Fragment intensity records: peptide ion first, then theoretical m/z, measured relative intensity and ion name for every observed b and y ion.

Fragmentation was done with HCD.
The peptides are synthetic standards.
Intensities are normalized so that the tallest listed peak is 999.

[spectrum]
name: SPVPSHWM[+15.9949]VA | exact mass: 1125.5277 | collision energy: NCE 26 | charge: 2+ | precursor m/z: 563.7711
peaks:
x: 185.092 y: 310 assignment: b(2)
x: 189.123 y: 80 assignment: y(2)
x: 284.160 y: 320 assignment: b(3)
x: 336.159 y: 20 assignment: y(3)
x: 381.213 y: 20 assignment: b(4)
x: 396.195 y: 20 assignment: b(7)²⁺
x: 422.195 y: 60 assignment: y(7)²⁺
x: 469.713 y: 300 assignment: b(8)²⁺
x: 471.729 y: 50 assignment: y(8)²⁺
x: 519.247 y: 150 assignment: b(9)²⁺
x: 520.255 y: 80 assignment: y(9)²⁺
x: 522.238 y: 40 assignment: y(4)
x: 605.304 y: 30 assignment: b(6)
x: 659.297 y: 30 assignment: y(5)
x: 746.329 y: 30 assignment: y(6)
x: 791.383 y: 20 assignment: b(7)
x: 843.382 y: 999 assignment: y(7)
x: 938.419 y: 120 assignment: b(8)
x: 942.450 y: 140 assignment: y(8)
x: 1037.487 y: 10 assignment: b(9)

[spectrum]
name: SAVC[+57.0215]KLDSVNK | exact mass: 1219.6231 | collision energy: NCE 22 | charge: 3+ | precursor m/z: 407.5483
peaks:
x: 131.081 y: 280 assignment: y(2)²⁺
x: 147.113 y: 20 assignment: y(1)
x: 159.076 y: 210 assignment: b(2)
x: 258.145 y: 20 assignment: b(3)
x: 261.156 y: 30 assignment: y(2)
x: 402.235 y: 30 assignment: y(7)²⁺
x: 447.256 y: 50 assignment: y(4)
x: 482.250 y: 450 assignment: y(8)²⁺
x: 531.784 y: 999 assignment: y(9)²⁺
x: 562.283 y: 50 assignment: y(5)
x: 567.303 y: 150 assignment: y(10)²⁺
x: 675.367 y: 50 assignment: y(6)
x: 803.462 y: 70 assignment: y(7)

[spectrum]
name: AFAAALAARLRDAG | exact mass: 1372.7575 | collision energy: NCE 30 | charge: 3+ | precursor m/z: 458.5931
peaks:
x: 219.113 y: 80 assignment: b(2)
x: 290.150 y: 90 assignment: b(3)
x: 361.187 y: 10 assignment: b(4)
x: 415.236 y: 40 assignment: y(8)²⁺
x: 471.778 y: 80 assignment: y(9)²⁺
x: 507.296 y: 470 assignment: y(10)²⁺
x: 542.815 y: 809 assignment: y(11)²⁺
x: 616.345 y: 999 assignment: b(7)
x: 651.867 y: 170 assignment: y(13)²⁺

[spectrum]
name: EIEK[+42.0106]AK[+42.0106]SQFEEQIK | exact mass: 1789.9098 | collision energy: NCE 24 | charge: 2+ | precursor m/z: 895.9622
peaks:
x: 147.113 y: 150 assignment: y(1)
x: 243.134 y: 50 assignment: b(2)
x: 260.197 y: 110 assignment: y(2)
x: 372.177 y: 20 assignment: b(3)
x: 388.255 y: 110 assignment: y(3)
x: 517.298 y: 160 assignment: y(4)
x: 542.282 y: 140 assignment: b(4)
x: 589.806 y: 20 assignment: y(9)²⁺
x: 613.319 y: 200 assignment: b(5)
x: 646.341 y: 200 assignment: y(5)
x: 710.378 y: 370 assignment: y(11)²⁺
x: 774.899 y: 310 assignment: y(12)²⁺
x: 783.425 y: 210 assignment: b(6)
x: 793.409 y: 290 assignment: y(6)
x: 822.909 y: 30 assignment: b(13)²⁺
x: 831.441 y: 20 assignment: y(13)²⁺
x: 870.457 y: 50 assignment: b(7)
x: 921.468 y: 220 assignment: y(7)
x: 998.515 y: 60 assignment: b(8)
x: 1008.500 y: 999 assignment: y(8)
x: 1145.584 y: 60 assignment: b(9)
x: 1178.605 y: 669 assignment: y(9)
x: 1249.642 y: 689 assignment: y(10)
x: 1274.626 y: 50 assignment: b(10)
x: 1403.669 y: 20 assignment: b(11)
x: 1419.748 y: 160 assignment: y(11)
x: 1531.728 y: 50 assignment: b(12)
x: 1548.790 y: 30 assignment: y(12)
x: 1644.812 y: 40 assignment: b(13)

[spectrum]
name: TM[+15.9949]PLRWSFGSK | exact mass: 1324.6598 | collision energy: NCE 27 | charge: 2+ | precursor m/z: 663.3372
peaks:
x: 147.113 y: 180 assignment: y(1)
x: 234.145 y: 120 assignment: y(2)
x: 249.090 y: 430 assignment: b(2)
x: 291.166 y: 210 assignment: y(3)
x: 438.235 y: 110 assignment: y(4)
x: 459.227 y: 20 assignment: b(4)
x: 525.267 y: 60 assignment: y(5)
x: 539.296 y: 799 assignment: y(9)²⁺
x: 546.768 y: 20 assignment: b(9)²⁺
x: 590.284 y: 20 assignment: b(10)²⁺
x: 612.813 y: 110 assignment: y(10)²⁺
x: 615.328 y: 40 assignment: b(5)
x: 711.346 y: 60 assignment: y(6)
x: 801.408 y: 20 assignment: b(6)
x: 867.447 y: 60 assignment: y(7)
x: 888.440 y: 60 assignment: b(7)
x: 980.531 y: 30 assignment: y(8)
x: 1035.508 y: 100 assignment: b(8)
x: 1077.584 y: 999 assignment: y(9)
x: 1092.530 y: 90 assignment: b(9)
x: 1179.562 y: 100 assignment: b(10)